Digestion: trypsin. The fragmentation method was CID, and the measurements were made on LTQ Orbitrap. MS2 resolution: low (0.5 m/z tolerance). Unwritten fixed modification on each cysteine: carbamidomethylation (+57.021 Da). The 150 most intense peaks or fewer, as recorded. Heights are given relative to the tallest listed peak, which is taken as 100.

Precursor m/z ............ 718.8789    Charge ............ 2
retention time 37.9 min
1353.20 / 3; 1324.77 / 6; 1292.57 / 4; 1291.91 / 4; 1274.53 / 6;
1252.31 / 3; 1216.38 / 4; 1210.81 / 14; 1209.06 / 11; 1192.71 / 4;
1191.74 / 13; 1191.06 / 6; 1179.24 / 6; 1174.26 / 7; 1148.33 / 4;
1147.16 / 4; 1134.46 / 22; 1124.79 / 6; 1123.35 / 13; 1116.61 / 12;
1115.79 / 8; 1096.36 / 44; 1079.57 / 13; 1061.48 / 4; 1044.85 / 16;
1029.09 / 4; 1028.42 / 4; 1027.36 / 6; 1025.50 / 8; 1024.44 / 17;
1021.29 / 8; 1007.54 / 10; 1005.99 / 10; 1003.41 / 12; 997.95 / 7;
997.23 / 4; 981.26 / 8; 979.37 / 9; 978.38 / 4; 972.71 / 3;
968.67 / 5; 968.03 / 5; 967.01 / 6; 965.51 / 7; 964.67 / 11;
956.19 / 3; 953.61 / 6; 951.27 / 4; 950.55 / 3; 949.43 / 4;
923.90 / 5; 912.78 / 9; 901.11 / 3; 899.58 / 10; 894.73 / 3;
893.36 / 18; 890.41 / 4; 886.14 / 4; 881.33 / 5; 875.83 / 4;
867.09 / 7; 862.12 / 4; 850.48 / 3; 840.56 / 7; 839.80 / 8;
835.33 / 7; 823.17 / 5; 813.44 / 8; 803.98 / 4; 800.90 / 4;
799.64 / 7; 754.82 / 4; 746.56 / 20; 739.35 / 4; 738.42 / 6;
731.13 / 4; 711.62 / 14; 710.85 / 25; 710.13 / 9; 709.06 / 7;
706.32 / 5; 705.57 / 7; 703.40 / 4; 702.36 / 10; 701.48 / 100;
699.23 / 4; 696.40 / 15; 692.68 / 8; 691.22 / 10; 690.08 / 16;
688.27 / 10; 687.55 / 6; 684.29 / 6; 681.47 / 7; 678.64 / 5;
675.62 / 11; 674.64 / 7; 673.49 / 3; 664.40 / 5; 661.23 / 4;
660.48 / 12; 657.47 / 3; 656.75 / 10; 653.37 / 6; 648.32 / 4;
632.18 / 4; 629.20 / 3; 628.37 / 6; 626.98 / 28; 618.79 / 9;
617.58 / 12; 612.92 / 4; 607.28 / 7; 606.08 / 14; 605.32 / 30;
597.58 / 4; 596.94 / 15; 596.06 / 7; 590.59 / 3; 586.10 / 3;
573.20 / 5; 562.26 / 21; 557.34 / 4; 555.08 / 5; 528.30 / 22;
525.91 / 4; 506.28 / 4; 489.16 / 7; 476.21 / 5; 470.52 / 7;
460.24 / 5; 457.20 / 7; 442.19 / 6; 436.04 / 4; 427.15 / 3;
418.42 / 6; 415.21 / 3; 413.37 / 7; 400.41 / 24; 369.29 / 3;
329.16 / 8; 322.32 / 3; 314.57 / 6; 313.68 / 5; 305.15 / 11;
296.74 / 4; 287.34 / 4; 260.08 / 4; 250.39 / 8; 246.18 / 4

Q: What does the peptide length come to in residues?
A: Peptide length = 13 residues.

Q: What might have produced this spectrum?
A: AIEVGQQNGFFKV (prob. 99%)

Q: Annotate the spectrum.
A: 246.18 y(2) | 413.37 b(4) | 562.26 y(10)^2 | 626.98 y(11)^2 | 660.48 b(12)^2 | 710.13 precursor-H2O^2 | 1007.54 y(9)-NH3 | 1024.44 y(9) | 1025.50 y(9) isotope | 1191.74 b(11) | 1192.71 b(11) isotope

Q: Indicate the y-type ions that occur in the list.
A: y2, y9, y10 and y11.

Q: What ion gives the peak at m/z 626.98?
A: The ion y(11)^2 gives the peak at m/z 626.98; it corresponds to the last 11 residues (EVGQQNGFFKV), charge 2+.